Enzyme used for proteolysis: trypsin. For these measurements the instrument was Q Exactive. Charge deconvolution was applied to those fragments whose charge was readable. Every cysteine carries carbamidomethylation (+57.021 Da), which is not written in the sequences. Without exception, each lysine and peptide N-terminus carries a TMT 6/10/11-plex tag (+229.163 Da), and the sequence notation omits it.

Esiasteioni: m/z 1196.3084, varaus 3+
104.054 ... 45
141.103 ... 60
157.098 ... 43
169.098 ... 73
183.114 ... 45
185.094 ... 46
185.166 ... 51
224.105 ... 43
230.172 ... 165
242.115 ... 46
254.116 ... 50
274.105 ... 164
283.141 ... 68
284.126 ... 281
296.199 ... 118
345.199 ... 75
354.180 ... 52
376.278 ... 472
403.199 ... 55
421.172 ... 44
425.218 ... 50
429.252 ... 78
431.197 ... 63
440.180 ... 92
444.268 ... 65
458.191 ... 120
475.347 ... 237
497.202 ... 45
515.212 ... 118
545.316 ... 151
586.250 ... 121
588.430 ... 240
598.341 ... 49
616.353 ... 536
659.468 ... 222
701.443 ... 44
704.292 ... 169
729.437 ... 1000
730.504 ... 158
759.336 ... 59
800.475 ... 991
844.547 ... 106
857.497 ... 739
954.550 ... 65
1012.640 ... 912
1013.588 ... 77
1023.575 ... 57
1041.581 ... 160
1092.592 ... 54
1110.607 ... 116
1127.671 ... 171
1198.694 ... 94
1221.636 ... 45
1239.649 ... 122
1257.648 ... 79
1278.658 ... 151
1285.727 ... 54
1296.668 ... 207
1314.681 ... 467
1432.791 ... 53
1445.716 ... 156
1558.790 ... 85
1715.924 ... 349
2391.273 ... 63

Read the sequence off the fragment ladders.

A neutral mass of 3585.903 Da follows from the precursor at m/z 1196.3084 with charge 3+.

The y series goes from the C-terminus, and its starting value is water plus a proton (19.018):
y1 376.278: +357.260 = K(+229.16)
y2 475.347: +99.069 = V
y3 588.430: +113.083 = L/I
y4 659.468: +71.038 = A
y5 730.504: +71.036 = A
y6 844.547: +114.043 = N
y8 1012.640: +168.093 = a gap that fits A + P (order open)
y9 1127.671: +115.031 = D
y10 1198.694: +71.023 = A
y11 1285.727: +87.033 = S
y12 1432.791: +147.064 = F
y ion 1715.924: +283.133 = a gap that fits P + W (order open)
Taking the last y ion from MH+ leaves 1870.99 = residues not identified by this step

Stepping through the b ions from the N-terminus, beginning from a proton (1.007):
b1 345.199: +344.192 = D with the terminal +229.16
b2 444.268: +99.069 = V
b3 545.316: +101.048 = T
b4 616.353: +71.037 = A
b5 729.437: +113.084 = L/I
b6 800.475: +71.038 = A
b7 857.497: +57.022 = G
b8 954.550: +97.053 = P
b9 1041.581: +87.031 = S
b11 1257.648: +216.067 = a gap that fits D + T, or E + S (order open)
b12 1314.681: +57.033 = G
b13 1445.716: +131.035 = M
b14 1558.790: +113.074 = L/I

Given the precursor mass, the b ion at 1558.790 and the y ion at 1715.924 break bonds that are 313.20 apart: residues not identified by this step

That gives DVTALAGPS[gap 216.067]GML[gap 313.20][gap 283.133]FSAD[gap 168.093]NAALVK; these steps do not settle the rest. Read L as L or I.

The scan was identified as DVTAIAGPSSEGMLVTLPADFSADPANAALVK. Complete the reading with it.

- SE: calculated 216.075, observed 216.067
- VTL: calculated 313.200, observed 313.20
- PAD: calculated 283.117, observed 283.133
- PA: calculated 168.090, observed 168.093
The whole peptide comes to 3585.901 Da, against 3585.903 measured.

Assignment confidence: near certain
Explained peaks: imm M 104.054 | PA-CO internal 141.103 | PS-CO internal 157.098 | PA internal 169.098 | PS internal 185.094 | GPS-H2O internal 224.105 | whole tag 230.172 | GPS internal 242.115 | SEG internal 274.105 | PAN internal 283.141 | PAD internal 284.126 | b1 345.199 | PANA internal 354.180 | y1 376.278 | ADFS internal 421.172 | PANAA internal 425.218 | EGML internal 431.197 | b2 444.268 | PSSEG internal 458.191 | y2 475.347 | b3 545.316 | y3 588.430 | b4-H2O 598.341 | b4 616.353 | y4 659.468 | a5 701.443 | b5 729.437 | y5 730.504 | b6 800.475 | y6 844.547 | b7 857.497 | b8 954.550 | y8 1012.640 | a9 1013.588 | b9-H2O 1023.575 | b9 1041.581 | b10-H2O 1110.607 | y9 1127.671 | y10 1198.694 | y22-NH3++ 1221.636 | b11-H2O 1239.649 | b11 1257.648 | y11 1285.727 | b12-H2O 1296.668 | b12 1314.681 | y12 1432.791 | b13 1445.716 | b14 1558.790 | y15 1715.924